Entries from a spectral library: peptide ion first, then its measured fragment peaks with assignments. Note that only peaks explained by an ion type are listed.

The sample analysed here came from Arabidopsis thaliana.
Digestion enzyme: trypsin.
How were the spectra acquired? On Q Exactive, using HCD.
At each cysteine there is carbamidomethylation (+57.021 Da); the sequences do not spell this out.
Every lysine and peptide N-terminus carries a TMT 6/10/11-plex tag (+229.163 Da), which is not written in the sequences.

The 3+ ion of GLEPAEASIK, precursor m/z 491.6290
102.055 4 imm(E)
141.101 3 internal PA-CO
159.076 2 internal AS
169.097 5 internal PA
173.091 3 internal AE-CO
173.128 10 internal SI-CO
183.076 3 internal AE-H2O
201.086 3 internal AE
201.122 3 internal SI
230.170 19 cleaved tag
245.181 2 y2^2+
287.191 4 b1
298.138 10 internal EPA
372.281 5 a2
376.275 89 y1
400.275 15 b2
489.360 31 y2
501.323 10 a3
511.305 3 b3-H2O
529.317 100 b3
576.391 39 y3
626.371 8 b4
629.417 4 y4-H2O
647.428 24 y4
669.414 13 a5
679.398 3 b5-H2O
697.407 47 b5
758.458 5 y5-H2O
776.470 7 y5
798.454 7 a6
826.448 23 b6
847.513 1 y6
897.490 4 b7
966.510 7 b8-H2O
984.514 2 b8
Assignment confidence: near certain

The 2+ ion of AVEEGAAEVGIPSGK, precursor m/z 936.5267
230.170 26 cleaved tag
273.212 5 a1
301.207 18 b1
372.280 5 a2
376.275 9 y1
400.276 13 b2
433.296 8 y2
501.320 3 a3
520.327 3 y3
529.319 14 b3
599.373 3 y4-H2O
617.381 100 y4
630.364 5 a4
658.361 15 b4
715.383 11 b5
730.464 5 y5
758.426 5 a6
768.412 2 b6-H2O
786.418 19 b6
787.492 20 y6
829.455 2 a7
857.456 15 b7
886.553 12 y7
927.520 9 prec-H2O^2+
958.506 4 a8
986.499 31 b8
997.580 1 y8-H2O
1015.595 7 y8
1057.575 2 a9
1085.567 20 b9
1124.574 2 b10-H2O
1142.587 33 b10
1157.665 2 y10
1214.690 8 y11
1227.673 6 a11
1237.662 2 b11-H2O
1255.671 27 b11
1325.733 1 y12-H2O
1343.744 4 y12
1472.782 4 y13
1571.854 2 y14
Assignment confidence: near certain